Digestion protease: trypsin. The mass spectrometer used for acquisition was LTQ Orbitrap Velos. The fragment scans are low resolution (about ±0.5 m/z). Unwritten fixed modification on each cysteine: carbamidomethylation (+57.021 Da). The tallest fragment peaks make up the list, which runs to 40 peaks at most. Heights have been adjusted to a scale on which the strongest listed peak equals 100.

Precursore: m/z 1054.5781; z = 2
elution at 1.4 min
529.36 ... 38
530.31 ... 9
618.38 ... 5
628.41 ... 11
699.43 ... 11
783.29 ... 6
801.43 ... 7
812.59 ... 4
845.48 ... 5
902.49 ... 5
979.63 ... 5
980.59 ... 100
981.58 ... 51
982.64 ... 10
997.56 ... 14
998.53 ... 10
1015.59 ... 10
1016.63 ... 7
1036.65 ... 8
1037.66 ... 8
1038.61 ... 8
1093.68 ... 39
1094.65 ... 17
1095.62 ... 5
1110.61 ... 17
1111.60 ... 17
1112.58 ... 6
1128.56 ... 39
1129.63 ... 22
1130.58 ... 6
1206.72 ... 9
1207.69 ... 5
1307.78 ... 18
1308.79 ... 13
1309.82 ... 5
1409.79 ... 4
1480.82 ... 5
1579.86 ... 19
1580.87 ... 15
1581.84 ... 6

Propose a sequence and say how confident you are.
{"NMVAAGSGITLLPALAVPQER": "firm"}

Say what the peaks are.
529.36: y4
530.31: y4 M+1
628.41: y5
699.43: y6
801.43: b9
812.59: y7
902.49: b10
980.59: y9
981.58: y9 M+1
997.56: b11-18 or y20^2
1015.59: b11
1016.63: b11 M+1
1093.68: y10
1094.65: y10 M+1
1110.61: b12-18
1128.56: b12
1129.63: b12 M+1
1206.72: y11
1307.78: y12
1308.79: y12 M+1
1409.79: b15
1480.82: b16
1579.86: b17
1580.87: b17 M+1

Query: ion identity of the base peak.
The peak at m/z 980.59 belongs to y9, i.e. the last 9 residues (PALAVPQER), charge 1+.

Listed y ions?
y4, y5, y6, y7, y9, y10, y11 and y12.

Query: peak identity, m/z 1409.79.
The annotation at m/z 1409.79 is b15, which stands for the first 15 residues (NMVAAGSGITLLPAL), charge 1+.